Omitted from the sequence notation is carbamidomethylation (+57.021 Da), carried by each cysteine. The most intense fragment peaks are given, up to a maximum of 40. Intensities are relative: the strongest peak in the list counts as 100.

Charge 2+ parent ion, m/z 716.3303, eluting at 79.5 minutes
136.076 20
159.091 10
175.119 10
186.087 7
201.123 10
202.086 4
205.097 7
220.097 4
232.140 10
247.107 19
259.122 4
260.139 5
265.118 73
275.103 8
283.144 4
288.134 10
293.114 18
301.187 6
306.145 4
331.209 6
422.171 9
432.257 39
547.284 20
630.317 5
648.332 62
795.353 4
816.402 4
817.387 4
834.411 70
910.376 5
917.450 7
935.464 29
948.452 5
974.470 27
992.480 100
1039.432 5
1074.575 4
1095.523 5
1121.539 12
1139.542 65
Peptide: EYFGTWTDTVGR
Chance of being right: 0.99
Mods: none
Chemical formula: C65H90N16O21
Theoretical neutral mass: 1430.6466 Da
Mass error: -0.4 ppm
Backbone bonds with an ion: 10 of 11
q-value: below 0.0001
Observed mass: 1430.646 Da
Stretches of unproven order: E1-Y2
Identified fragments: 992.480 is y9; 265.118 is a2; 834.411 is y7; 1139.542 is y10; 648.332 is y6; 432.257 is y4; 935.464 is y8; 974.470 is y9-H2O; 136.076 is immonium Y; 547.284 is y5; 293.114 is b2; 1121.539 is y10-H2O; 288.134 is internal-TW; 159.091 is immonium W; 175.119 is y1; 201.123 is internal-TV; 232.140 is y2; 422.171 is b3-H2O; 275.103 is b2-H2O; 917.450 is y8-H2O; 205.097 is internal-FG; 331.209 is y3; 260.139 is internal-TW-CO; 630.317 is y6-H2O; 306.145 is internal-FGT; 817.387 is y7-NH3; 816.402 is y7-H2O

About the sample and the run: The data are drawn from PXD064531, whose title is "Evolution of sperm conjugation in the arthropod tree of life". Cleaved with trypsin. These spectra were measured on Orbitrap Fusion Lumos.